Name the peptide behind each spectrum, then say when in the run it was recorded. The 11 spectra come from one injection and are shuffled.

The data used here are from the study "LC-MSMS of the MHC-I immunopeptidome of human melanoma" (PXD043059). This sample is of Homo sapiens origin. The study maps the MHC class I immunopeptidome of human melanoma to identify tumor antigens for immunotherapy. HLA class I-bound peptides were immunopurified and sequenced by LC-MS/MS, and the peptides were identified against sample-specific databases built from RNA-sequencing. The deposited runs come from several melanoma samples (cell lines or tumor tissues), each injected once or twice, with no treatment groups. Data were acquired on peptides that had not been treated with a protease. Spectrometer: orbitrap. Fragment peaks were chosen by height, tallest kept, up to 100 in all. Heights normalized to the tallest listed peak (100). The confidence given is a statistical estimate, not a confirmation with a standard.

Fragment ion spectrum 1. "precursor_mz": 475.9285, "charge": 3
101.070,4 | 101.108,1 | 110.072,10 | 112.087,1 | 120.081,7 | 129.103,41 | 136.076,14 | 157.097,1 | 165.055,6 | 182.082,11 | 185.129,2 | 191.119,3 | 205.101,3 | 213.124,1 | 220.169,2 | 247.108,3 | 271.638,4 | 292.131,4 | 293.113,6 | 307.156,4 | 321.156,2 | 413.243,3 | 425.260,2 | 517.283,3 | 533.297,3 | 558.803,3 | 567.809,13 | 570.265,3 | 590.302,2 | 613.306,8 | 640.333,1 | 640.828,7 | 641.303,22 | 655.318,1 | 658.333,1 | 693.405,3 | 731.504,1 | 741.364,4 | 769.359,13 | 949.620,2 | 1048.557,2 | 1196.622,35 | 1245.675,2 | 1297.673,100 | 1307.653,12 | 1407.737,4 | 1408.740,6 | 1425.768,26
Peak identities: y1 (182.08) | y5 (693.41) | y6++ (425.26) | y8++ (533.30) | y9 (1196.62) | y10 (1297.67) | y2-NH3 (321.16) | y8-NH3 (1048.56) | y9-NH3++ (590.30) | y10-H2O++ (640.33) | y10-NH3++ (640.83) | b2-NH3 (213.12) | a1 (101.11) | prec (1425.77) | imm(R-NH3) (112.09) | imm(Y) (136.08)
Sequence: KTMSERLKNRY
Est. probability: 0.99
Other candidates: none
Recorded at 24.3 min

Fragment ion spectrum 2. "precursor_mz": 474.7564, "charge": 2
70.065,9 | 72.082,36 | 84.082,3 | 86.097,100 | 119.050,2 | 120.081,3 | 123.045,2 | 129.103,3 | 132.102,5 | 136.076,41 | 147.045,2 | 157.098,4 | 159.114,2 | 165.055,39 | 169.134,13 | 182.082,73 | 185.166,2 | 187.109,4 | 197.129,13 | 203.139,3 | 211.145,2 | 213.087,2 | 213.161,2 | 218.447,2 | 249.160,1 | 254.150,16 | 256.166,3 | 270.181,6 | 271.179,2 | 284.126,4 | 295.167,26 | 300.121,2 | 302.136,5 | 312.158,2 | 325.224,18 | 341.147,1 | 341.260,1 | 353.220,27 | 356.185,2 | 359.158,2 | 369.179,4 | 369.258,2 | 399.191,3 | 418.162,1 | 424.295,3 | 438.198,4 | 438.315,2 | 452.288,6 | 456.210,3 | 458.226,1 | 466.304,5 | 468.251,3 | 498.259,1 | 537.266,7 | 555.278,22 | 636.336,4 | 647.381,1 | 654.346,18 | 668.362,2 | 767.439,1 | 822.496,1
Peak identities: y1 (182.08) | y2 (295.17) | y6 (647.38) | b2 (187.11) | b3 (302.14) | b4 (399.19) | b5 (498.26) | b6 (555.28) | b7 (654.35) | b8 (767.44) | b3-H2O (284.13) | b6-H2O (537.27) | b7-H2O (636.34) | a2 (159.11) | int VG-CO (129.10) | int VG (157.10) | int PV-CO (169.13) | int VL-CO (185.17) | int PV (197.13) | int DP (213.09) | int VL (213.16) | int PVG (254.15) | int VGV (256.17) | int GVL (270.18) | int SDP (300.12) | int DPV (312.16) | int PVGV (353.22) | int DPVG (369.18) | int PVGVL (466.30) | imm(P) (70.07) | imm(V) (72.08) | imm(L/I) (86.10) | imm(Y) (136.08)
Sequence: VSDPVGVLY
Est. probability: 0.99
Other candidates: none
Recorded at 81.1 min

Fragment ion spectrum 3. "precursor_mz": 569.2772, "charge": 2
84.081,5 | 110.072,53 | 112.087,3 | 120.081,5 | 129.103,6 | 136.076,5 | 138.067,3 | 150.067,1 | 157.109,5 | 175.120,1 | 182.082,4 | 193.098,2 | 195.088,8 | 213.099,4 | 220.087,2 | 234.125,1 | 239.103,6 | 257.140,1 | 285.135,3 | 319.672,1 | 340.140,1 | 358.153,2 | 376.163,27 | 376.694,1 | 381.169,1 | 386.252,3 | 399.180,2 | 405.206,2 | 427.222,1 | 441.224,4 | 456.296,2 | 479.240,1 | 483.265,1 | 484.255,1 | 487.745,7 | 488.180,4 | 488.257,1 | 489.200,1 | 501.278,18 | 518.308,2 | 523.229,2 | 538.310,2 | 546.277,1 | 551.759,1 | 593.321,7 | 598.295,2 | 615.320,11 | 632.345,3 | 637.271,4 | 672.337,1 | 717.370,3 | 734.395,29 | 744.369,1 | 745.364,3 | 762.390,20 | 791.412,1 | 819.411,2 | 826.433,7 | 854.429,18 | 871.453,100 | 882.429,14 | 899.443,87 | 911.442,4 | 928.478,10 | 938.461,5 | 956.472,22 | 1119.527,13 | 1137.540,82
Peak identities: y1 (182.08) | y2 (239.10) | y3 (376.16) | y4 (523.23) | y5 (637.27) | b3 (386.25) | b4 (501.28) | b5 (615.32) | b6 (762.39) | b7 (899.44) | b8 (956.47) | y3-H2O (358.15) | b4-H2O (483.27) | b4-NH3 (484.26) | b5-NH3 (598.30) | b6-H2O (744.37) | b6-NH3 (745.36) | b7-NH3 (882.43) | b7-H2O++ (441.22) | b8-H2O (938.46) | a6 (734.40) | a7 (871.45) | a8 (928.48) | prec (1137.54) | int HG (195.09) | int FH-CO (257.14) | int FH (285.14) | int NFH (399.18) | imm(K-NH3) (84.08) | imm(H) (110.07) | imm(R-NH3) (112.09) | imm(F) (120.08) | imm(Y) (136.08)
Sequence: RTKDNFHGY
Est. probability: 0.99
Other candidates: none
Recorded at 23.6 min

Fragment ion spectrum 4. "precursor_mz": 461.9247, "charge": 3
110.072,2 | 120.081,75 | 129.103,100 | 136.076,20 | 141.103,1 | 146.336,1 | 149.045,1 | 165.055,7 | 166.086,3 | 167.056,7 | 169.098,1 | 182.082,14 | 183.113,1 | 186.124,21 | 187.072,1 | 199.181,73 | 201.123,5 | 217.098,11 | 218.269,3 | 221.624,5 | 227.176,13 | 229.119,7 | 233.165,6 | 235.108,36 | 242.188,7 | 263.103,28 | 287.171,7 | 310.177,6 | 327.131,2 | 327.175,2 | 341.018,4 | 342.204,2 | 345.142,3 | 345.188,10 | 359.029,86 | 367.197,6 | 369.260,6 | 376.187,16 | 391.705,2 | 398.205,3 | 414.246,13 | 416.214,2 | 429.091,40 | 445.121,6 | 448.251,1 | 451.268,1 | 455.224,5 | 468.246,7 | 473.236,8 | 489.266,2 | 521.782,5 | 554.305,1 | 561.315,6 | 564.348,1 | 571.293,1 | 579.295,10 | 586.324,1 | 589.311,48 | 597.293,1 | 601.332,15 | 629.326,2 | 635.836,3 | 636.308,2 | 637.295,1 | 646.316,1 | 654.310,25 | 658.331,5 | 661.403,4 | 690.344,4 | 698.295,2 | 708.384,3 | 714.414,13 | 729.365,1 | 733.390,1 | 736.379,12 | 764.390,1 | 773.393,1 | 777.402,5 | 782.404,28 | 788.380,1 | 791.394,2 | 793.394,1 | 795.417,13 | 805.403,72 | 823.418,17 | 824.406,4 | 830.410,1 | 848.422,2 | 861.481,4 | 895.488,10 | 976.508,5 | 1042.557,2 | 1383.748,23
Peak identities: y1 (182.08) | y2 (310.18) | y3 (367.20) | y4 (468.25) | y5 (597.29) | y6 (654.31) | y7 (782.40) | y7++ (391.71) | y8 (895.49) | y8++ (448.25) | y9 (1042.56) | y9++ (521.78) | y10++ (579.30) | y11++ (635.84) | b2 (227.18) | b3 (342.20) | b4 (489.27) | y7-H2O (764.39) | a2 (199.18) | prec (1383.75) | int TGK (287.17) | int GETG (345.14) | int LDF (376.19) | int KGET (416.21) | imm(F) (120.08) | imm(Y) (136.08)
Sequence: LLDFLKGETGKY
Est. probability: 0.99
Other candidates: none
Recorded at 79.9 min

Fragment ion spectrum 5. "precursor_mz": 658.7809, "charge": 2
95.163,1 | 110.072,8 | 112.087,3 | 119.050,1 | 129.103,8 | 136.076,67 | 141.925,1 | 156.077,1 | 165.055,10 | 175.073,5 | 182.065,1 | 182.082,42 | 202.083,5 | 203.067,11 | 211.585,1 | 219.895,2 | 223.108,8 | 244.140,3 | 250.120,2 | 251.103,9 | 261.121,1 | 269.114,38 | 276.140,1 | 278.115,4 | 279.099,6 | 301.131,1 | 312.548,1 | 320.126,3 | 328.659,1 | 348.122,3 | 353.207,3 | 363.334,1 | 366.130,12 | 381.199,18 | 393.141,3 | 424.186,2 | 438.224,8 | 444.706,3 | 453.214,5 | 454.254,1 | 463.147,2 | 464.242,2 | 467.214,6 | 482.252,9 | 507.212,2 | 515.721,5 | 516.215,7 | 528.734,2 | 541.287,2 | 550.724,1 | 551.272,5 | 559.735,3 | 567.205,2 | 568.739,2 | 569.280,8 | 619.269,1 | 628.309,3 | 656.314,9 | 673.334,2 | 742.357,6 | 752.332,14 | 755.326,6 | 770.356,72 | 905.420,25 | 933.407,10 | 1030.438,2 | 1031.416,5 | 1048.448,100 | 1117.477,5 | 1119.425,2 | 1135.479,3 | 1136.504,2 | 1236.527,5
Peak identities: y1 (182.08) | y2 (269.11) | b2 (244.14) | b3 (381.20) | b4 (482.25) | b5 (569.28) | b6 (656.31) | b6++ (328.66) | b7 (770.36) | b8++ (467.21) | b9 (1048.45) | b10 (1135.48) | y2-H2O (251.10) | y3-H2O (366.13) | b4-H2O (464.24) | b5-H2O (551.27) | b5-H2O++ (276.14) | b9-H2O (1030.44) | b9-NH3 (1031.42) | b9-H2O++ (515.72) | b9-NH3++ (516.22) | b10-H2O (1117.48) | b10-NH3++ (559.74) | a3 (353.21) | a4 (454.25) | a5 (541.29) | a7 (742.36) | int SS (175.07) | int SN (202.08) | int DS (203.07) | int NY-CO (250.12) | int NY (278.12) | int YD (279.10) | int NYD (393.14) | imm(H) (110.07) | imm(R-NH3) (112.09) | imm(Y) (136.08)
Sequence: RSHTSSNYDSY
Est. probability: 0.99
Other candidates: none
Recorded at 23.9 min

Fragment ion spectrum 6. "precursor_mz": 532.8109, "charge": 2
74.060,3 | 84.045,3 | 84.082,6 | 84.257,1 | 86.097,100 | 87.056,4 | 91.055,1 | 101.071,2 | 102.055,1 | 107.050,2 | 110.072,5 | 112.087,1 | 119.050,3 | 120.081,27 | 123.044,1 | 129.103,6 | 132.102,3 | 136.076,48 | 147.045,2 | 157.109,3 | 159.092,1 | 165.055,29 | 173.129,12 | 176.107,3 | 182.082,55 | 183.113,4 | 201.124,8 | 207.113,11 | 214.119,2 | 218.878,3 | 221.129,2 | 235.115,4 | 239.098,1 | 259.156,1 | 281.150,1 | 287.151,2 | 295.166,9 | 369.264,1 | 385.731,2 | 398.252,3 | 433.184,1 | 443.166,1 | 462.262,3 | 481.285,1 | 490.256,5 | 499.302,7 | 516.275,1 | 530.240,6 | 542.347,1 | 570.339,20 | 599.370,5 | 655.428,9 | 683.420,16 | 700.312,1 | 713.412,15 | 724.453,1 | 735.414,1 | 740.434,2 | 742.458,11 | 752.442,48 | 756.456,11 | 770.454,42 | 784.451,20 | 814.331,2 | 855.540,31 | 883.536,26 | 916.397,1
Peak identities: y1 (182.08) | y2 (295.17) | b3 (398.25) | b4 (499.30) | b5 (570.34) | b6 (683.42) | b7 (770.45) | b7++ (385.73) | b8 (883.54) | b4-H2O (481.29) | b7-H2O (752.44) | a5 (542.35) | a6 (655.43) | a7 (742.46) | a8 (855.54) | int LS-CO (173.13) | int LS-H2O (183.11) | int LS (201.12) | imm(T) (74.06) | imm(Q-NH3) (84.05) | imm(L/I) (86.10) | imm(Q) (101.07) | imm(R-NH3) (112.09) | imm(Y) (136.08)
Sequence: RLQTALSLY
Est. probability: 0.99
Other candidates: none
Recorded at 72.1 min

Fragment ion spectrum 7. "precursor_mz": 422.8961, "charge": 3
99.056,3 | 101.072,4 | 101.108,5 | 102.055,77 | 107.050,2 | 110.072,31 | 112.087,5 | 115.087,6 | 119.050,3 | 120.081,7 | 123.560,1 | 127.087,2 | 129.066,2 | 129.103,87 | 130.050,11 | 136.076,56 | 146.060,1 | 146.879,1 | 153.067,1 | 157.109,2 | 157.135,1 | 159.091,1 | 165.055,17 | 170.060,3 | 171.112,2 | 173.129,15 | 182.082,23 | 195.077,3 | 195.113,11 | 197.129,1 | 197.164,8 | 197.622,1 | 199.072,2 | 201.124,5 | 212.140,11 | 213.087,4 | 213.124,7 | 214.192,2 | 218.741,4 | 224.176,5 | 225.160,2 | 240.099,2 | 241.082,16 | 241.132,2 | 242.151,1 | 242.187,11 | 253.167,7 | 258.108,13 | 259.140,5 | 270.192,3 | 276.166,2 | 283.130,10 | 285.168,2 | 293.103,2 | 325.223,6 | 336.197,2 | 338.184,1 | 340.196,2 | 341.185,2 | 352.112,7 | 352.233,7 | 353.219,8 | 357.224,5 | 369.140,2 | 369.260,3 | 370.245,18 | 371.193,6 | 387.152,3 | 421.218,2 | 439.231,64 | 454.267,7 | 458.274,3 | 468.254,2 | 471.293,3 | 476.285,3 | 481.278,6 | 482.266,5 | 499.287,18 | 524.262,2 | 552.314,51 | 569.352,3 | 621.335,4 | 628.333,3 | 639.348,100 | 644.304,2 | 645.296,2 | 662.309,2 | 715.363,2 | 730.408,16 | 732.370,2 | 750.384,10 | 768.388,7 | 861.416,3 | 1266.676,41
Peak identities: y1 (182.08) | y2 (283.13) | y3 (439.23) | y4 (552.31) | y5 (639.35) | y6 (768.39) | b2 (242.19) | b3 (370.25) | b4 (499.29) | b5 (628.33) | b6 (715.36) | y3-H2O (421.22) | y5-H2O (621.34) | y6-H2O (750.38) | b2-H2O (224.18) | b2-NH3 (225.16) | b3-H2O (352.23) | b3-NH3 (353.22) | b4-H2O (481.28) | b4-NH3 (482.27) | a1 (101.11) | a2 (214.19) | a4 (471.29) | prec (1266.68) | int SL-CO (173.13) | int SL (201.12) | int QE-H2O (240.10) | int IQ (242.15) | int QE (258.11) | int LR (270.19) | int SLR (357.22) | int QEE-H2O (369.14) | int IQE (371.19) | int QEE (387.15) | int SLRT (458.27) | imm(Q) (101.07) | imm(E) (102.06) | imm(R-NH3) (112.09) | imm(Y) (136.08)
Sequence: KIQEESLRTY
Est. probability: 0.99
Other candidates: none
Recorded at 41.4 min

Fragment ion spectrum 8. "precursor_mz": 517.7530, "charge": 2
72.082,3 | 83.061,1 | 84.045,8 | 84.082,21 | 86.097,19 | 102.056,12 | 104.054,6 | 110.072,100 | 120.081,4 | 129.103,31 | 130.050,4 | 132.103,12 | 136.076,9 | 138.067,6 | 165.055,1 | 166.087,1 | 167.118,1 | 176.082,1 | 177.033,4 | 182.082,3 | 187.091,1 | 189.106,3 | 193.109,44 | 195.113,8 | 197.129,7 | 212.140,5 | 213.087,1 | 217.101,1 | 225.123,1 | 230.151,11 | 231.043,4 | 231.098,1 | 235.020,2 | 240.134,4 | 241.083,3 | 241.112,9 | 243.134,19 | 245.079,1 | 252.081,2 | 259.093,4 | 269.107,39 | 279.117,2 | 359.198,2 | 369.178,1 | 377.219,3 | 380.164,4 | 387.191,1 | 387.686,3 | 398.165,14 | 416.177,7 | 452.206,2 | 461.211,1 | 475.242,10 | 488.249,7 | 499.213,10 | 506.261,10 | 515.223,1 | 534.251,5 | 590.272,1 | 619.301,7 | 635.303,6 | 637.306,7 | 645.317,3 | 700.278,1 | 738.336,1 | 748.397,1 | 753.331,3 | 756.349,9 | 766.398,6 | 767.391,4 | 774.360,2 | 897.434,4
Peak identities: y1 (132.10) | y6 (766.40) | y7 (897.43) | b2 (269.11) | b3 (416.18) | b5 (645.32) | b6 (774.36) | b6++ (387.69) | b7++ (452.21) | y2-H2O (243.13) | y6-H2O (748.40) | b3-H2O (398.17) | b4-H2O (499.21) | b6-H2O (756.35) | a2 (241.11) | int TK-H2O (212.14) | int TK (230.15) | int EE-CO (231.10) | int EE-H2O (241.08) | int EE (259.09) | int MF (279.12) | int KEE-H2O (369.18) | int FTK (377.22) | int MFT (380.16) | int KEE (387.19) | int FTKE (506.26) | imm(E-H2O) (84.05) | imm(K-NH3) (84.08) | imm(L/I) (86.10) | imm(E) (102.06) | imm(M) (104.05) | imm(H) (110.07) | imm(F) (120.08)
Sequence: HMFTKEEL
Est. probability: 0.99
Other candidates: none
Recorded at 46.2 min

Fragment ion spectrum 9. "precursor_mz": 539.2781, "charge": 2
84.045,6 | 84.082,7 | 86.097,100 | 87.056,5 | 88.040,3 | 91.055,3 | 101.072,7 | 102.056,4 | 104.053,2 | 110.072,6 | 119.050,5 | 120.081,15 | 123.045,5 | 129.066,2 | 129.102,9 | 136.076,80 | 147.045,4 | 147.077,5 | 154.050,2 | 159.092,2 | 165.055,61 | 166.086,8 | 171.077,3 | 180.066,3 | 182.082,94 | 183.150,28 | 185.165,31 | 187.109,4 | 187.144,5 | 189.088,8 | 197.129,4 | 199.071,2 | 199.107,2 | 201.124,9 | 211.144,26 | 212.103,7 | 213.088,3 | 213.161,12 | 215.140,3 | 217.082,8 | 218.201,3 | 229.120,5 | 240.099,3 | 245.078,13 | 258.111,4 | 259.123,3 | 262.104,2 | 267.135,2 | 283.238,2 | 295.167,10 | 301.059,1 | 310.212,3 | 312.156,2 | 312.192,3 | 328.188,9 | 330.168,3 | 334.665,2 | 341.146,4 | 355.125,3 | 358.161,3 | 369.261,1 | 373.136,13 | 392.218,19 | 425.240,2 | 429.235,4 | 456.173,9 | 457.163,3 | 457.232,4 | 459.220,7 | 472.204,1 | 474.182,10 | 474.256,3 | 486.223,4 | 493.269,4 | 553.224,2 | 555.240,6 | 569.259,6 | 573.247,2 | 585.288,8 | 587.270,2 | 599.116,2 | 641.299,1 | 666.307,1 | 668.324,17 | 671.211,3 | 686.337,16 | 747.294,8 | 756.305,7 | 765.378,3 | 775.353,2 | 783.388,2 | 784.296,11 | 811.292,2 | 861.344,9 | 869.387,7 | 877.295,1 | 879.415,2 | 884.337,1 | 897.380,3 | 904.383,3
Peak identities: y1 (182.08) | y2 (295.17) | y3 (392.22) | y4 (493.27) | b2 (213.16) | b3 (328.19) | b4 (457.23) | b5 (585.29) | b6 (686.34) | b7 (783.39) | b6-H2O (668.32) | b7-H2O (765.38) | a2 (185.17) | a4 (429.24) | int PL-CO (183.15) | int TP (199.11) | int ID-CO (201.12) | int PL (211.14) | int DE-CO (217.08) | int ID (229.12) | int EQ-H2O (240.10) | int DE (245.08) | int EQ (258.11) | int TPL (312.19) | int DEQ-H2O (355.13) | int IDE (358.16) | int DEQ (373.14) | int DEQT (474.18) | int IDEQ (486.22) | imm(E-H2O) (84.05) | imm(L/I) (86.10) | imm(D) (88.04) | imm(Q) (101.07) | imm(E) (102.06) | imm(Y) (136.08)
Sequence: VIDEQTPLY
Est. probability: 0.99
Other candidates: none
Recorded at 68.0 min

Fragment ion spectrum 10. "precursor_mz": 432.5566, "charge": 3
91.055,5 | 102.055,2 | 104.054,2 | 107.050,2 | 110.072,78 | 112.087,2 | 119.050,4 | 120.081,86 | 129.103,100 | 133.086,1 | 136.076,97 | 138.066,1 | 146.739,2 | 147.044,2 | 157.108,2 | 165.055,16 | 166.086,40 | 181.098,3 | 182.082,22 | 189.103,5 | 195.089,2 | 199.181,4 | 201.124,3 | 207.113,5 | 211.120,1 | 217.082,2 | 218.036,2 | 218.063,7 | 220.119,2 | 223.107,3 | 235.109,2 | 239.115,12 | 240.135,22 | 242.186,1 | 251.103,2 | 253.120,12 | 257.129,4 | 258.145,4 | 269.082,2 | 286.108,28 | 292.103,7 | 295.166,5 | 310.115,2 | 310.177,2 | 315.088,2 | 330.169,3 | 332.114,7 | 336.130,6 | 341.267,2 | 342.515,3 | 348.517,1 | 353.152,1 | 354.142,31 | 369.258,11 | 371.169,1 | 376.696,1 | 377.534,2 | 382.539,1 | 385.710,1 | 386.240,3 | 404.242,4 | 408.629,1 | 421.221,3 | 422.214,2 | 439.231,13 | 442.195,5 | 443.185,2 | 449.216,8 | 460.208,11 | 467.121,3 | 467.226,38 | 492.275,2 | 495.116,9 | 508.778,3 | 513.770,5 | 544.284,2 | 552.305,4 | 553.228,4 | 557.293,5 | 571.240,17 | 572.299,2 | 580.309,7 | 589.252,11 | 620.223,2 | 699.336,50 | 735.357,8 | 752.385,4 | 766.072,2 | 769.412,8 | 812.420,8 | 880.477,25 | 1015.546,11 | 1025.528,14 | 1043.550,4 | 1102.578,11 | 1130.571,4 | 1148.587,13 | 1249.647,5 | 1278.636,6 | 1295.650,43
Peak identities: y1 (166.09) | y2 (253.12) | y4 (544.28) | b2++ (157.11) | b4++ (295.17) | b5 (752.39) | b5++ (376.70) | b6 (880.48) | b7 (1043.55) | b8 (1130.57) | y2-H2O (235.11) | b4-NH3 (572.30) | b5-NH3 (735.36) | b7-H2O (1025.53) | b7-NH3++ (513.77) | a7 (1015.55) | a8 (1102.58) | prec (1295.65) | imm(E) (102.06) | imm(R-NH3) (112.09) | imm(F) (120.08) | imm(Y) (136.08)
Sequence: RRFEYKYSF
Est. probability: 0.99
Other candidates: none
Recorded at 51.4 min

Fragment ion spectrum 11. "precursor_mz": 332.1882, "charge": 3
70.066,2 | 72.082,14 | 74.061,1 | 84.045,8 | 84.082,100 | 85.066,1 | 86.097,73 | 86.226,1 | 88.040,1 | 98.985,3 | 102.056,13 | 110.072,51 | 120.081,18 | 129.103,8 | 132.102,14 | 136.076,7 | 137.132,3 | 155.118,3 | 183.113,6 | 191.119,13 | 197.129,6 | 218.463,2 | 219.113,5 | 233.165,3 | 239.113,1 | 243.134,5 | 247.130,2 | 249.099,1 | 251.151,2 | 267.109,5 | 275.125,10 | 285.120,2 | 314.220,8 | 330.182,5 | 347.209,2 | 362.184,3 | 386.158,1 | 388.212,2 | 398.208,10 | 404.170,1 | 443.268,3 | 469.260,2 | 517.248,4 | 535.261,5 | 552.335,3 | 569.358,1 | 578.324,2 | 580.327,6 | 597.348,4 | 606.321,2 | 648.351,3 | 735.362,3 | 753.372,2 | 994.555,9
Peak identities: y1 (132.10) | y3 (398.21) | y4 (535.26) | y5 (648.35) | b3 (347.21) | b5 (597.35) | y2-H2O (243.13) | y4-H2O (517.25) | b2-NH3 (183.11) | b3-NH3 (330.18) | b4-NH3 (443.27) | b5-NH3 (580.33) | a5 (569.36) | prec (994.56) | int AF-CO (191.12) | int AF (219.11) | int HE-CO (239.11) | int HH-CO (247.13) | int HE-H2O (249.10) | int IH (251.15) | int HE (267.11) | int HH (275.13) | int HHE-H2O (386.16) | int IHH (388.21) | int HHE (404.17) | int AFIH (469.26) | imm(E-H2O) (84.05) | imm(K-NH3) (84.08) | imm(L/I) (86.10) | imm(E) (102.06) | imm(H) (110.07) | imm(F) (120.08)
Sequence: KAFIHHEL
Est. probability: 0.99
Other candidates: none
Recorded at 32.8 min